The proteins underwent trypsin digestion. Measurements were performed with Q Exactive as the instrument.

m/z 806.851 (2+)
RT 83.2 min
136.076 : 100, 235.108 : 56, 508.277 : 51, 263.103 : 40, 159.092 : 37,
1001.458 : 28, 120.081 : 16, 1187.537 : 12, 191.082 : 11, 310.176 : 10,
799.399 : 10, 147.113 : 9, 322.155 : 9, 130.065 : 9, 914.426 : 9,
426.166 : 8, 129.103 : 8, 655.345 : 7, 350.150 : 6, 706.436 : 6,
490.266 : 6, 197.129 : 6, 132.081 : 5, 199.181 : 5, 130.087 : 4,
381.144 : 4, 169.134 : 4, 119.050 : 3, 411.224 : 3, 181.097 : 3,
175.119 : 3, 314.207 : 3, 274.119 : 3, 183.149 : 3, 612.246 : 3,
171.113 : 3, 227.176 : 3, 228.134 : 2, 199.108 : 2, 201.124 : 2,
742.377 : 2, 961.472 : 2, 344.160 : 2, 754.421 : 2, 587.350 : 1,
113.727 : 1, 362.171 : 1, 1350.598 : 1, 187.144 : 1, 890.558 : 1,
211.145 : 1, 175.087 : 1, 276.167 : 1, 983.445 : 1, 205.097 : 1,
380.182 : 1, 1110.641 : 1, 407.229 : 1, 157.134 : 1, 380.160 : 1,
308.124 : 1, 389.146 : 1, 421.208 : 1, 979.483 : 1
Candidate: DFYWSDGSFPTYK
How sure: confident
Next best: none
PTMs: none | Monoisotopic mass: 1611.6882 Da | Intensity explained: 83% | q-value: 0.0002 | Precursor neutral mass: 1611.687 Da | Stretches of unproven order: D1-F2
Fragment matches:
147.113	y1
310.176	y2
411.224	y3
508.277	y4
655.345	y5
742.377	y6
799.399	y7
914.426	y8
1001.458	y9
1187.537	y10
1350.598	y11
263.103	b2
426.166	b3
612.246	b4
129.103	y1-H2O
130.087	y1-NH3
490.266	y4-H2O
983.445	y9-H2O
235.108	a2
171.113	internal PT-CO
181.097	internal PT-H2O
199.108	internal PT
274.119	internal WS
322.155	internal YW-CO
344.160	internal PTY-H2O
350.150	internal YW
362.171	internal PTY
389.146	internal WSD
120.081	immonium F
136.076	immonium Y
159.092	immonium W